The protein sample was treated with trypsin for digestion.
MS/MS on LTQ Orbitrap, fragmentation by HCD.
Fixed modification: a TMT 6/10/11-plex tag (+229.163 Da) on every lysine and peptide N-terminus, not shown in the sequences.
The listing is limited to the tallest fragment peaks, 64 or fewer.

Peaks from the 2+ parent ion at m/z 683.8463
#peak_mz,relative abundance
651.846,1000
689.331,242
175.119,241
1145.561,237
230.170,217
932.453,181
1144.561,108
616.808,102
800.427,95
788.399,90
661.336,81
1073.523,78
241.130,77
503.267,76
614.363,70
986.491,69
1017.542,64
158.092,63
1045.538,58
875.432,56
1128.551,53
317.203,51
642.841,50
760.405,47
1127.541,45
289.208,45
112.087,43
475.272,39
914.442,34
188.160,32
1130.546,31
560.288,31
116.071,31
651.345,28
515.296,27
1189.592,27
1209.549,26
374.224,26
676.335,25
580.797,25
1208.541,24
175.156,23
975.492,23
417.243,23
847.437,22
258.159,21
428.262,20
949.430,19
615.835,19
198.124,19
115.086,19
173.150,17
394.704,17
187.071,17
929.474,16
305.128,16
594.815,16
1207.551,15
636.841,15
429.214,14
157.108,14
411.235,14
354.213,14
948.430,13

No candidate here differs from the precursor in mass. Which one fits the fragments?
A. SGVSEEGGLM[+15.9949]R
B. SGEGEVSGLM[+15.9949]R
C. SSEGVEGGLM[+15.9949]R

Chosen: B (SGEGEVSGLM[+15.9949]R). Ion matches (b and y): 6 for A, 10 for B and 5 for C.

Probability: 99%
Peak annotations: 112.087 -> imm R-17, 157.108 -> y1-18, 158.092 -> y1-17, 175.119 -> y1, 230.170 -> cleaved tag, 289.208 -> a1, 305.128 -> y2-17, 317.203 -> b1, 374.224 -> b2, 428.262 -> y4-64, 475.272 -> a3, 503.267 -> b3, 515.296 -> y5-64, 560.288 -> b4, 614.363 -> y6-64, 651.846 -> p-64^2, 661.336 -> y6-17, 689.331 -> b5, 760.405 -> a6, 788.399 -> b6, 800.427 -> y8-64, 847.437 -> a7, 875.432 -> b7, 914.442 -> b8-18, 929.474 -> y9-64, 932.453 -> b8, 986.491 -> y10-64, 1017.542 -> a9, 1045.538 -> b9